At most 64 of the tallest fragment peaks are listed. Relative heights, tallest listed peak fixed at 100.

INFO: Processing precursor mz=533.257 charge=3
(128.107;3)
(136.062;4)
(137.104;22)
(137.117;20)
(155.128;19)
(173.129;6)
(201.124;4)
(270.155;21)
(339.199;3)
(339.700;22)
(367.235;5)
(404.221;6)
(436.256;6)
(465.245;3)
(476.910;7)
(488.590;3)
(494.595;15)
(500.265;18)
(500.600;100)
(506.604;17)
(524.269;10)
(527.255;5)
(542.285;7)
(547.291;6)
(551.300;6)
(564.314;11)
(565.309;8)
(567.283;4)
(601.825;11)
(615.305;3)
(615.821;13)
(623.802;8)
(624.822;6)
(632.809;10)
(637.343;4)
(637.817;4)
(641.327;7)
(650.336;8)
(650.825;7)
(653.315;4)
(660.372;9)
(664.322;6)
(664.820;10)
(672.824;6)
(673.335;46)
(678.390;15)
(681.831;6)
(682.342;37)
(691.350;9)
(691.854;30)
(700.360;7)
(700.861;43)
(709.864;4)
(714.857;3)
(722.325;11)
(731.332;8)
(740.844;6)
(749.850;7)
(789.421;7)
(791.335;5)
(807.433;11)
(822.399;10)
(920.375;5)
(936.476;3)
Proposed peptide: VTR[Label:13C(6)15N(4)]S[Phospho]QEELR[Label:13C(6)15N(4)]EDK[Label:13C(6)15N(2)]
How sure: 99%
Modified residues: a heavy SILAC label on R3, phosphorylation on S4, a heavy SILAC label on R9 and a heavy SILAC label on K12
Intensity explained: 60%
Bonds covered: 9 of 11
Taxon: Homo sapiens
Observed mass: 1596.749 Da
Order not shown by the fragments: S4-Q5, R9-E10
Fragment ions: y1-18 137.117, y1 155.128, a2 173.129, b2 201.124, y2 270.155, y5^2 339.700, b3 367.235, y6^2 404.221, b4-98 436.256, prec-98^3 500.600, internal LR[Label:13C(6)15N(4)]ED 524.269, prec-18^3 527.255, y4-18 547.291, b9-98^2 551.300, b5-98 564.314, y4 565.309, y9-98^2 567.283, b10-98^2 615.821, y10-98^2 650.336, b11-98^2 673.335, y5 678.390, y11-98^2 700.861, b11^2 722.325, y11-18^2 740.844, y11^2 749.850, y6-18 789.421, b6 791.335, y6 807.433, b7-98 822.399, b7 920.375, y7 936.476

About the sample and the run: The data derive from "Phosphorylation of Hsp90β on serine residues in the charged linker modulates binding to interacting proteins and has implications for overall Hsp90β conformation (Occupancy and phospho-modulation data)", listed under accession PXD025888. Organism of origin: Homo sapiens. MS instrument: Orbitrap Fusion.